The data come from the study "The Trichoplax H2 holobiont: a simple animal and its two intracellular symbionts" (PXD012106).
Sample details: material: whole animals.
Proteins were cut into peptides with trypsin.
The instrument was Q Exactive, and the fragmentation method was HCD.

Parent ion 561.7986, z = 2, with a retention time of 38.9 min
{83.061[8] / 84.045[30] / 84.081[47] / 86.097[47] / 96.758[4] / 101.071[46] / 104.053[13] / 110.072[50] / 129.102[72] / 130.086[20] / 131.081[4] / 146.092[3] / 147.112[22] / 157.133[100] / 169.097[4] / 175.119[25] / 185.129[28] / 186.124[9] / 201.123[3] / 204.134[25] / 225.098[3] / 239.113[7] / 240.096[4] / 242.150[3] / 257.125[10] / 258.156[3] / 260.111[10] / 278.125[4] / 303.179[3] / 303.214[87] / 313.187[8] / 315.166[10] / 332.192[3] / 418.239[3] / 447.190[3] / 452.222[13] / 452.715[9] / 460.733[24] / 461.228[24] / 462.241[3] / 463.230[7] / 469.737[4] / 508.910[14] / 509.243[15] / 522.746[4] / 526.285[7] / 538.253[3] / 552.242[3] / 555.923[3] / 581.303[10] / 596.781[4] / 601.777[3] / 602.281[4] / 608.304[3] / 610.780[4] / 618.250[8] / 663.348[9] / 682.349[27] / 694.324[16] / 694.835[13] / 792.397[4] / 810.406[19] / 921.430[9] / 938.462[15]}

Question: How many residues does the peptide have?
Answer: The peptide is 9 residues long.

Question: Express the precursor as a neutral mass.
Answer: (m/z − 1.00728) × 2 = 1121.583 Da.

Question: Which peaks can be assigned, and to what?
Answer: 175.119 is y(1), 303.214 is y(2), 418.239 is y(3), 581.303 is y(4), 682.349 is y(5), 810.406 is y(6), 938.462 is y(7), 469.737 is y(7)(2+), 526.285 is y(8)(2+), 185.129 is b(2), 313.187 is b(3), 792.397 is y(6)-H2O, 921.430 is y(7)-NH3, 460.733 is y(7)-H2O(2+), 461.228 is y(7)-NH3(2+), 157.133 is a(2), 242.150 is internal IQ, 257.125 is internal QQ, 84.045 is immonium Q-NH3, 84.081 is immonium K-NH3, 86.097 is immonium L/I, 101.071 is immonium Q

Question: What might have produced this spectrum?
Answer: {"AIQQTYDKR": "99%"}

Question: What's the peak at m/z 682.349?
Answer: m/z 682.349 is due to y(5), that is, the last 5 residues (TYDKR), charge 1+.

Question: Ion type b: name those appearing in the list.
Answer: b2 and b3.

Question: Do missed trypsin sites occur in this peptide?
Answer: Number missed: 1, directly after K8.

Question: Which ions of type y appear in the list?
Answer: y1, y2, y3, y4, y5, y6, y7 and y8.